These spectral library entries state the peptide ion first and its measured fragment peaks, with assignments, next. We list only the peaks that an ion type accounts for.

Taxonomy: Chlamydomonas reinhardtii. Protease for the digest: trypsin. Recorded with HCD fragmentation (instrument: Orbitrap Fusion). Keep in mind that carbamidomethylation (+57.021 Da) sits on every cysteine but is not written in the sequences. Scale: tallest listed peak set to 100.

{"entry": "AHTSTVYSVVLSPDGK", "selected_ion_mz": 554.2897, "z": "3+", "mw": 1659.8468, "moz": [110.071, 129.102, 136.076, 204.134, 209.103, 319.161, 415.195, 416.214, 424.200, 464.729, 480.220, 485.235, 498.231, 503.246, 579.289, 597.299, 616.330, 715.398, 760.362, 814.468, 829.382, 847.394, 901.497, 928.455, 946.462, 1045.531], "int": [11, 32, 62, 38, 19, 11, 23, 100, 14, 24, 20, 21, 17, 84, 41, 35, 92, 89, 12, 11, 49, 31, 18, 19, 13, 11], "ann": ["imm H", "y1-H2O", "imm Y", "y2", "b2", "y3", "b8-H2O^2", "y4", "b8^2", "b9-H2O^2", "b5-H2O", "y5-H2O", "b5", "y5", "b6-H2O", "b6", "y6", "y7", "b7", "y8", "b8-H2O", "b8", "y9", "b9-H2O", "b9", "b10"]}
Conf.: 0.99

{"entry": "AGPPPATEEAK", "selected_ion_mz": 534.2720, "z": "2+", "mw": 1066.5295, "moz": [127.087, 129.066, 129.102, 147.113, 155.081, 167.118, 195.113, 218.150, 226.118, 252.133, 323.171, 347.192, 373.190, 421.716, 470.242, 496.242, 498.752, 528.229, 577.283, 625.282, 648.320, 745.373, 824.416, 842.425, 939.477], "int": [4, 2, 2, 3, 5, 2, 2, 9, 12, 2, 6, 2, 9, 39, 100, 2, 5, 2, 4, 5, 3, 43, 4, 82, 5], "ann": ["int GP-CO", "b2", "y1-H2O", "y1", "int GP", "int PP-CO", "int PP", "y2", "b3", "int GPP", "b4", "y3", "y7^2", "y8^2", "y9^2", "int PPATE", "y10^2", "int PATEE", "y5", "int PPATEE", "y6", "y7", "y8-H2O", "y8", "y9"]}
Conf.: 0.99

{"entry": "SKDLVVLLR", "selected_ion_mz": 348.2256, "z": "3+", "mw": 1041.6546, "moz": [158.092, 175.119, 201.123, 216.134, 229.118, 271.176, 288.203, 331.161, 384.260, 401.287, 416.250, 444.245, 500.355, 515.319, 543.313, 642.383], "int": [9, 58, 12, 10, 8, 19, 61, 17, 8, 100, 17, 31, 70, 9, 15, 7], "ann": ["y1-NH3", "y1", "int DL-CO", "b2", "int DL", "y2-NH3", "y2", "b3", "y3-NH3", "y3", "a4", "b4", "y4", "a5", "b5", "b6"]}
Conf.: 0.99

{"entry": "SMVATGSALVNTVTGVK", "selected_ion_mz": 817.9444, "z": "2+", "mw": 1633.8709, "moz": [191.085, 219.080, 318.148, 389.185, 404.250, 604.367, 687.315, 718.409, 930.563, 1001.602, 1088.633, 1145.652, 1246.699], "int": [70, 100, 60, 29, 44, 32, 31, 49, 50, 24, 32, 74, 75], "ann": ["a2", "b2", "b3", "b4", "y4", "y6", "b8-H2O", "y7", "y9", "y10", "y11", "y12", "y13"]}
Conf.: 0.99

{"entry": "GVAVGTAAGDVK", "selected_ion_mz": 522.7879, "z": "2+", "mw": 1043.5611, "moz": [129.102, 143.118, 147.113, 157.097, 171.113, 228.134, 246.181, 299.207, 327.202, 400.219, 418.229, 489.266, 513.787, 560.304, 661.351, 700.362, 718.373, 817.442, 888.480], "int": [43, 22, 8, 21, 7, 58, 11, 12, 7, 5, 10, 13, 58, 12, 12, 10, 100, 26, 18], "ann": ["a2", "int VA-CO", "y1", "b2", "int VA", "b3", "y2", "a4", "b4", "y4-H2O", "y4", "y5", "p-H2O^2", "y6", "y7", "y8-H2O", "y8", "y9", "y10"]}
Conf.: 0.99